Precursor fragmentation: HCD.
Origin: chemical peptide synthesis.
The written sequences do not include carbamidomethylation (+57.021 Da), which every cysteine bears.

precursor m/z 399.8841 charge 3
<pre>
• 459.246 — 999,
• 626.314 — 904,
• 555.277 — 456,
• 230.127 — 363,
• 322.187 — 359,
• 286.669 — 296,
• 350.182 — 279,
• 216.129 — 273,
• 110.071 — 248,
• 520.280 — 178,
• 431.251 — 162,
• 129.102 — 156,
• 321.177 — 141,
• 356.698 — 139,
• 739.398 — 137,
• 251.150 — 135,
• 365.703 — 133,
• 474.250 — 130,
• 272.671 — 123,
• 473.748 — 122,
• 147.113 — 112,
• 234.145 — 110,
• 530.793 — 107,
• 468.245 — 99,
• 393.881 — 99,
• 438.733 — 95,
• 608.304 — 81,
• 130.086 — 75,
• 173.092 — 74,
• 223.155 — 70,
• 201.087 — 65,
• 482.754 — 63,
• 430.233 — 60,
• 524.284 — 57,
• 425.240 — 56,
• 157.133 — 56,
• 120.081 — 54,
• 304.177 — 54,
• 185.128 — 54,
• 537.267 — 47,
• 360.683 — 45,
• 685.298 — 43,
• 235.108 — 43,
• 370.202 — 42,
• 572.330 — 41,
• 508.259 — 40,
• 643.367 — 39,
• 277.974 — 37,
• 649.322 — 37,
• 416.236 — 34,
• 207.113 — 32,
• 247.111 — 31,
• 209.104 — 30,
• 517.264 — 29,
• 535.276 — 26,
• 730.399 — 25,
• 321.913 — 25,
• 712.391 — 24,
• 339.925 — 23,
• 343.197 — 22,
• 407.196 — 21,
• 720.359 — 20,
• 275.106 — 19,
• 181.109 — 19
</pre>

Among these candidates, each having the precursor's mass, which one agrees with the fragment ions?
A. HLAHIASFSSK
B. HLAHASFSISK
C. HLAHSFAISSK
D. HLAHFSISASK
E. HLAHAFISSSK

HLAHIASFSSK, choice A.

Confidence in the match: 99%
Peaks accounted for: 110.071 (immonium H), 120.081 (immonium F), 129.102 (y1-18), 130.086 (y1-17), 147.113 (y1), 157.133 (internal LA-28), 181.109 (internal AH-28), 185.128 (internal LA), 207.113 (internal SF-28), 209.104 (internal AH), 223.155 (a2), 230.127 (b4^2), 234.145 (y2), 235.108 (internal SF), 251.150 (b2), 286.669 (b5^2), 304.177 (b3-18), 321.177 (y3), 322.187 (b3), 356.698 (b7-18^2), 365.703 (b7^2), 370.202 (y7^2), 393.881 (precursor-18^3), 430.233 (b8-18^2), 431.251 (a4), 438.733 (y8^2), 459.246 (b4), 468.245 (y4), 473.748 (b9-18^2), 474.250 (y9^2), 482.754 (b9^2), 517.264 (b10-18^2), 530.793 (y10^2), 537.267 (y5-18), 555.277 (y5), 572.330 (b5), 608.304 (y6-18), 626.314 (y6), 643.367 (b6), 712.391 (b7-18), 730.399 (b7), 739.398 (y7)